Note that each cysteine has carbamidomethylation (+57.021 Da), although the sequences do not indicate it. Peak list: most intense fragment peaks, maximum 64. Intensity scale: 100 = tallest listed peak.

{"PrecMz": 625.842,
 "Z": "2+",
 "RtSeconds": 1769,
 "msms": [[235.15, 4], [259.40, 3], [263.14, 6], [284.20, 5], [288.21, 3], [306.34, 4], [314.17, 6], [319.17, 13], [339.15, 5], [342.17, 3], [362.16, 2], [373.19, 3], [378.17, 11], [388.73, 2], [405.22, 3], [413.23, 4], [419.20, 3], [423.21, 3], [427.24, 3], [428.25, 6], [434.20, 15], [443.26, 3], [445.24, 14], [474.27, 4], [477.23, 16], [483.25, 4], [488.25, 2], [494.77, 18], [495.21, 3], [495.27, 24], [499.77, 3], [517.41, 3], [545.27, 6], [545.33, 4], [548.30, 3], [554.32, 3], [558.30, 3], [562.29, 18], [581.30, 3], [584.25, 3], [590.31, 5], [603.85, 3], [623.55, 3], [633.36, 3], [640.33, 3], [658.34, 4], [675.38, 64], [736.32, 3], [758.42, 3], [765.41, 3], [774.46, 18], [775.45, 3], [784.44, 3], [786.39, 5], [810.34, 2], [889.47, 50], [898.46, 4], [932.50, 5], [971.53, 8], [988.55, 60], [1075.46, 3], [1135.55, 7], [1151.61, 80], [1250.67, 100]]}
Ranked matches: {"VYVDVLKDSGR": "high, 99%"}
Chemical formula: C55H91N15O18; Bond coverage: 8 of 10; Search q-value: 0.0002; Source protein: Apolipoprotein A-I (APOA1, P02647); Position in protein: 41-51; Precursor neutral mass: 1249.669 Da; Cleavage: one end was not made by the enzyme; Residues the ladder does not order: S9-R11
Ion assignments: a2 (235.15) | b2 (263.14) | internal VDV (314.17) | y3 (319.17) | internal YVD (378.17) | y4 (434.20) | y8^2+ (445.24) | b4 (477.23) | y9^2+ (494.77) | y5-17 (545.27) | b5-18 (558.30) | y5 (562.29) | y6-17 (658.34) | y6 (675.38) | y7 (774.46) | y8 (889.47) | b8 (932.50) | y9-17 (971.53) | y9 (988.55) | y10 (1151.61) | precursor (1250.67)

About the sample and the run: The sample was sourced from Homo sapiens. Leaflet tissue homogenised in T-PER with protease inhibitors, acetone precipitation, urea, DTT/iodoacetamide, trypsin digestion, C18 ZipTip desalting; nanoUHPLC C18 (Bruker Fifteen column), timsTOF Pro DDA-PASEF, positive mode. Proteolysis was carried out with trypsin.